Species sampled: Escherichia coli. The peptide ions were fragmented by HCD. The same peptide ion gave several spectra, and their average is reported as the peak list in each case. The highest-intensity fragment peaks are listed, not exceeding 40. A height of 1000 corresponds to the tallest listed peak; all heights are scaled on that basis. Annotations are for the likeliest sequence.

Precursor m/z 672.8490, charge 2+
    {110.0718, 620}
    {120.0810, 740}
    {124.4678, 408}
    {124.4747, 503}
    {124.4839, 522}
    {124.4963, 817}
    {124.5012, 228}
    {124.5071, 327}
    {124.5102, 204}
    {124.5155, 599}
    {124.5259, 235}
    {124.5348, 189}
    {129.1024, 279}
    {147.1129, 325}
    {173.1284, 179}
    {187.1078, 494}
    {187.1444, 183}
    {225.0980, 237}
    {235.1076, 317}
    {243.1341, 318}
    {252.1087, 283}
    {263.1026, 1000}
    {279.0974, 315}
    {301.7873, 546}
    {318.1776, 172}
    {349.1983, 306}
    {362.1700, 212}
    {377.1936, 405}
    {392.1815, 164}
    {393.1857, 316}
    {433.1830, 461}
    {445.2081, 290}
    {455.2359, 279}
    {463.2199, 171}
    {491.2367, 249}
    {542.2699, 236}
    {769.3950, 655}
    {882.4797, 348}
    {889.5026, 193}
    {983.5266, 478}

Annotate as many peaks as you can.
y1 +K (147.11); y3 +NG (318.18); y4 +H (455.24); y5 +S (542.27); y7 +NL (769.40); y8 +I (882.48); y9 +T (983.53); b2 +FD (263.10); b3 +V (362.17); b4 +T (463.22); y1-H2O (129.10); y2-NH3 (187.11); b4-H2O (445.21); a2 (235.11); internal SH (225.10); internal HN (252.11); immonium H (110.07); immonium F (120.08)

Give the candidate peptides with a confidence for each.
FDVTINLSHNGK, 99%

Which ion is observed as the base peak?
Peak at m/z 263.1026, assigned b2: the first 2 residues (FD), charge 1+.

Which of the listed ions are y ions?
y1, y3, y4, y5, y7, y8 and y9.

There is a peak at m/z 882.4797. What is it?
m/z 882.4797 = y8; the last 8 residues (INLSHNGK), charge 1+.

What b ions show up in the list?
b2, b3 and b4.